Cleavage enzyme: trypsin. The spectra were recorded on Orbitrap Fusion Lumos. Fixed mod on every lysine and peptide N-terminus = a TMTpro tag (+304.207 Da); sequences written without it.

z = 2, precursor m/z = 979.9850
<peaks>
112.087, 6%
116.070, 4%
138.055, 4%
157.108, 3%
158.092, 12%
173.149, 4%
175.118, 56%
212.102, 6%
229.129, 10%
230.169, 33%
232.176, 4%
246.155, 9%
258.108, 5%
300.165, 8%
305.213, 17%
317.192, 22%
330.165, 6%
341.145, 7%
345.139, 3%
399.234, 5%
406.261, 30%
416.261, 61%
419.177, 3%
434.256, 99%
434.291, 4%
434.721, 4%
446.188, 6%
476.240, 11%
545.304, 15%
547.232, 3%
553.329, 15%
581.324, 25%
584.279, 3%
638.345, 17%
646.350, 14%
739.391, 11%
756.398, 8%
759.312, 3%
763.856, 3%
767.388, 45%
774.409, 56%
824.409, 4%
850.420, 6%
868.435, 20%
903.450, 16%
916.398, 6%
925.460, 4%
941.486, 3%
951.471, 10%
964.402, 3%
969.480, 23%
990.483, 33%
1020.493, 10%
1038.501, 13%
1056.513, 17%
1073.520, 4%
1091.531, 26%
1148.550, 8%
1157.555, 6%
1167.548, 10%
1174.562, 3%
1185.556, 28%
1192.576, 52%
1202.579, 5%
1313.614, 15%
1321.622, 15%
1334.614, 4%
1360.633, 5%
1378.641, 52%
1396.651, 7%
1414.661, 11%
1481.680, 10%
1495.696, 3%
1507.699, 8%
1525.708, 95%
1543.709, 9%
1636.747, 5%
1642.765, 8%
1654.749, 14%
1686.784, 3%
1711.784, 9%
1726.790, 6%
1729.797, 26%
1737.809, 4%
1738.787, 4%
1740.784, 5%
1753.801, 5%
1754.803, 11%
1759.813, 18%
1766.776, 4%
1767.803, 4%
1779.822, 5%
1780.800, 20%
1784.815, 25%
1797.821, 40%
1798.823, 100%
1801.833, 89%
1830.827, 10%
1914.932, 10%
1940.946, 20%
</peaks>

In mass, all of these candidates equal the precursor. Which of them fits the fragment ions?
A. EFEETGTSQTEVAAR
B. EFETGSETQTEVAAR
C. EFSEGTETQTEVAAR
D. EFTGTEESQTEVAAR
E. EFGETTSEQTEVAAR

Answer: E

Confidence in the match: very high
Peaks accounted for:
175.118 → y1
246.155 → y2
317.192 → y3
416.261 → y4
545.304 → y5
646.350 → y6
774.409 → y7
903.450 → y8
990.483 → y9
1091.531 → y10
1192.576 → y11
1321.622 → y12
1378.641 → y13
1525.708 → y14
434.256 → b1
581.324 → b2
638.345 → b3
767.388 → b4
868.435 → b5
969.480 → b6
1056.513 → b7
1185.556 → b8
1313.614 → b9
1414.661 → b10
1543.709 → b11
1642.765 → b12
157.108 → y1-H2O
158.092 → y1-NH3
229.129 → y2-NH3
300.165 → y3-NH3
399.234 → y4-NH3
756.398 → y7-H2O
1073.520 → y10-H2O
1174.562 → y11-H2O
1360.633 → y13-H2O
1507.699 → y14-H2O
850.420 → b5-H2O
951.471 → b6-H2O
1038.501 → b7-H2O
1167.548 → b8-H2O
1396.651 → b10-H2O
406.261 → a1
553.329 → a2
739.391 → a4
941.486 → a6
1157.555 → a8
258.108 → internal EQ
330.165 → internal TEV
345.139 → internal SEQ
419.177 → internal ETTS
446.188 → internal TSEQ
112.087 → imm. R-NH3
305.213 → tag ion